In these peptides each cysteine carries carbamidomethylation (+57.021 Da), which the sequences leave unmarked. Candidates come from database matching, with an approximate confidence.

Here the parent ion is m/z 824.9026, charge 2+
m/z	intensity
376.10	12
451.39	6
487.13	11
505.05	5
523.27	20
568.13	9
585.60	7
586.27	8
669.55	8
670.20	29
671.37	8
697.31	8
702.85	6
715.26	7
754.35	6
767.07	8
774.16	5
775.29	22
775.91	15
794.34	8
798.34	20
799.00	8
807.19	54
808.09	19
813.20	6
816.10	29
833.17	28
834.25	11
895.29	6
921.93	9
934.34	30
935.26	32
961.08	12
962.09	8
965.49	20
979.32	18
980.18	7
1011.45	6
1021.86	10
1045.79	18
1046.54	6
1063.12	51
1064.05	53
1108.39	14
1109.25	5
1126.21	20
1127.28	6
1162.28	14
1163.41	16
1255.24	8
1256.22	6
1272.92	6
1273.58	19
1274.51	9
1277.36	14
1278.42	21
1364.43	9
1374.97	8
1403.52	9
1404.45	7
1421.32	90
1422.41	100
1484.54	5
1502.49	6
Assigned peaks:
376.10	y3
487.13	b5
505.05	y4-H2O
523.27	y4 or y8-H2O^2
568.13	b6-H2O
586.27	b6
670.20	y5
671.37	y5 13C
715.26	b7
775.29	y13^2
799.00	b8-NH3
833.17	y6
834.25	y6 13C
934.34	y7
961.08	b9-H2O
979.32	b9
980.18	b9 13C
1063.12	y8
1108.39	b10-H2O
1126.21	b10
1127.28	b10 13C
1162.28	y9
1255.24	b11-H2O
1273.58	b11
1274.51	b11 13C
1277.36	y10
1364.43	y11
1403.52	y12-H2O
1421.32	y12
1422.41	y12 13C
1484.54	b13-H2O
1502.49	b13
Suggested sequence: VQGSDVETYFFTQK
How sure: very strong
Elemental formula: C75H109N17O25
Theoretical neutral mass: 1647.7781 Da
Precursor mass error: +7.6 ppm
Cleavages seen: 12 of 13
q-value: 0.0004

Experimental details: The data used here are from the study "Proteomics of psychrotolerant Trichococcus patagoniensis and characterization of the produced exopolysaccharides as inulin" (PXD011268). Species of origin: Trichococcus patagoniensis. Sample details: strain: DSM 18806T; material: cells; treatment: growth at 30 °C; extract: French press lysate, in-gel tryptic digest; fraction: gel slice b. Digestion of the proteins employed trypsin. The fragmentation method was CID, and the measurements were made on LTQ Orbitrap. Fragment tolerance: 0.5 m/z.